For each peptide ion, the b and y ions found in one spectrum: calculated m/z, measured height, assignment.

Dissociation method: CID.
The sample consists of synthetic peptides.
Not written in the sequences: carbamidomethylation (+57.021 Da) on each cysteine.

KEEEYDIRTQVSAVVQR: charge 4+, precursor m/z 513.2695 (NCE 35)
<peaks>
{175.119, 8%} <y1>
{194.097, 1%} <b3++>
{201.627, 6%} <y3++>
{251.161, 14%} <y4++>
{258.145, 2%} <b2>
{286.679, 7%} <y5++>
{303.178, 19%} <y2>
{330.195, 12%} <y6++>
{340.150, 2%} <b5++>
{355.173, 2%} <b8+++>
{387.187, 4%} <b3>
{397.664, 4%} <b6++>
{402.246, 66%} <y3>
{419.586, 13%} <y11+++>
{431.542, 7%} <b10+++>
{454.206, 6%} <b7++>
{457.928, 7%} <y12+++>
{464.565, 13%} <b11+++>
{493.576, 67%} <b12+++>
{494.283, 36%} <y9++>
{501.314, 63%} <y4>
{516.230, 1%} <b4>
{517.255, 2%} <b13+++>
{532.256, 9%} <b8++>
{550.277, 47%} <b14+++>
{555.297, 5%} <y14+++>
{572.333, 35%} <y10++>
{572.352, 35%} <y5>
{583.300, 15%} <b15+++>
{598.311, 11%} <y15+++>
{641.325, 12%} <y16+++>
{646.810, 35%} <b10++>
{659.383, 17%} <y6>
{679.293, 3%} <b5>
{686.389, 8%} <y12++>
{696.344, 52%} <b11++>
{739.860, 25%} <b12++>
{758.452, 2%} <y7>
{775.378, 100%} <b13++>
{794.320, 9%} <b6>
{824.912, 25%} <b14++>
{832.442, 1%} <y14++>
{874.447, 1%} <b15++>
{886.510, 1%} <y8>
{907.404, 1%} <b7>
{938.476, 1%} <b16++>
{961.484, 1%} <y16++>
{987.558, 1%} <y9>
{1063.505, 1%} <b8>
{1143.659, 1%} <y10>
{1256.743, 1%} <y11>
{1292.612, 1%} <b10>
</peaks>

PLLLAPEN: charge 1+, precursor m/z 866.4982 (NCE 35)
<peaks>
{262.103, 1%} <y2>
{324.228, 11%} <b3>
{359.156, 24%} <y3>
{430.193, 14%} <y4>
{437.312, 13%} <b4>
{508.349, 100%} <b5>
{543.277, 5%} <y5>
{605.402, 3%} <b6>
{656.361, 4%} <y6>
{734.445, 12%} <b7>
{769.445, 1%} <y7>
</peaks>

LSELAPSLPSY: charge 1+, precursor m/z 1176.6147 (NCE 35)
<peaks>
{330.166, 1%} <b3>
{366.166, 15%} <y3>
{443.250, 1%} <b4>
{479.250, 4%} <y4>
{514.287, 5%} <b5>
{566.282, 1%} <y5>
{611.340, 3%} <b6>
{663.335, 91%} <y6>
{698.372, 12%} <b7>
{734.372, 15%} <y7>
{811.456, 100%} <b8>
{847.456, 3%} <y8>
{908.509, 2%} <b9>
{976.499, 2%} <y9>
{995.541, 6%} <b10>
{1063.531, 1%} <y10>
</peaks>

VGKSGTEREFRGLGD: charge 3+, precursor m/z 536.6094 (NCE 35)
<peaks>
{157.097, 1%} <b2>
{191.066, 1%} <y2>
{215.126, 1%} <b5++>
{259.140, 1%} <y5++>
{285.192, 2%} <b3>
{304.150, 1%} <y3>
{330.172, 1%} <b7++>
{361.172, 1%} <y4>
{372.224, 3%} <b4>
{397.196, 1%} <y7++>
{408.222, 1%} <b8++>
{429.246, 1%} <b5>
{472.743, 2%} <b9++>
{475.246, 7%} <y8++>
{517.273, 1%} <y5>
{539.767, 1%} <y9++>
{546.278, 1%} <b10++>
{590.291, 2%} <y10++>
{618.802, 22%} <y11++>
{624.328, 2%} <b11++>
{659.336, 2%} <b7>
{662.318, 100%} <y12++>
{664.341, 5%} <y6>
{709.381, 1%} <b13++>
{726.365, 15%} <y13++>
{737.892, 1%} <b14++>
{754.876, 47%} <y14++>
{793.384, 1%} <y7>
{815.437, 1%} <b8>
{944.480, 1%} <b9>
{949.485, 1%} <y8>
{1078.528, 1%} <y9>
{1236.597, 1%} <y11>
{1247.649, 1%} <b11>
</peaks>

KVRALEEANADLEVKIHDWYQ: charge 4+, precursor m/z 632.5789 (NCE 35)
<peaks>
{190.136, 1%} <b5+++>
{228.158, 1%} <b4++>
{228.171, 1%} <b2>
{233.150, 1%} <b6+++>
{276.164, 2%} <b7+++>
{299.843, 1%} <b8+++>
{310.140, 13%} <y2>
{330.500, 1%} <y7+++>
{349.221, 2%} <b6++>
{361.537, 1%} <b10+++>
{374.656, 1%} <y5++>
{399.879, 1%} <b11+++>
{413.743, 2%} <b7++>
{431.198, 1%} <y6++>
{437.574, 1%} <b12+++>
{444.231, 1%} <y10+++>
{449.261, 7%} <b8++>
{455.309, 1%} <b4>
{480.588, 2%} <b13+++>
{495.246, 2%} <y7++>
{496.219, 6%} <y3>
{506.253, 6%} <y12+++>
{506.283, 6%} <b9++>
{513.611, 2%} <b14+++>
{541.801, 13%} <b10++>
{544.780, 16%} <y8++>
{556.309, 2%} <b15+++>
{567.946, 13%} <y14+++>
{568.393, 6%} <b5>
{594.004, 5%} <b16+++>
{599.315, 39%} <b11++>
{609.301, 6%} <y9++>
{611.246, 17%} <y4>
{639.690, 3%} <b17+++>
{653.974, 5%} <y16+++>
{655.857, 16%} <b12++>
{665.843, 17%} <y10++>
{691.669, 1%} <y17+++>
{697.436, 7%} <b6>
{715.348, 3%} <y18+++>
{720.378, 36%} <b13++>
{723.357, 5%} <y11++>
{740.059, 30%} <b19+++>
{748.305, 6%} <y5>
{758.875, 7%} <y12++>
{767.382, 4%} <y19+++>
{769.912, 15%} <b14++>
{794.413, 100%} <b20+++>
{815.897, 16%} <y13++>
{826.478, 8%} <b7>
{833.960, 6%} <b15++>
{851.415, 9%} <y14++>
{861.389, 4%} <y6>
{890.502, 4%} <b16++>
{897.515, 4%} <b8>
{915.936, 8%} <y15++>
{959.031, 1%} <b17++>
{980.458, 1%} <y16++>
{989.484, 4%} <y7>
{1011.558, 2%} <b9>
{1016.545, 5%} <b18++>
{1072.518, 3%} <y18++>
{1082.595, 1%} <b10>
{1088.552, 2%} <y8>
{1109.584, 1%} <b19++>
{1150.569, 1%} <y19++>
{1197.622, 1%} <b11>
{1217.595, 1%} <y9>
{1310.706, 1%} <b12>
{1330.679, 1%} <y10>
{1439.749, 1%} <b13>
{1445.706, 1%} <y11>
{1538.817, 1%} <b14>
{1630.786, 1%} <y13>
</peaks>

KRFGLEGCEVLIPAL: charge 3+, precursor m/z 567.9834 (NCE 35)
<peaks>
{203.139, 1%} <y2>
{245.150, 1%} <b4++>
{285.203, 1%} <b2>
{300.192, 43%} <y3>
{366.214, 1%} <b6++>
{413.276, 1%} <y4>
{432.272, 1%} <b3>
{474.740, 2%} <b8++>
{489.293, 1%} <b4>
{526.360, 1%} <y5>
{588.795, 1%} <b10++>
{602.377, 1%} <b5>
{625.428, 1%} <y6>
{645.337, 3%} <b11++>
{731.420, 1%} <b6>
{750.406, 7%} <b13++>
{754.471, 1%} <y7>
{785.924, 100%} <b14++>
{914.502, 1%} <y8>
{948.472, 1%} <b8>
{971.523, 1%} <y9>
{1077.515, 1%} <b9>
{1100.566, 1%} <y10>
{1176.583, 1%} <b10>
{1213.650, 1%} <y11>
</peaks>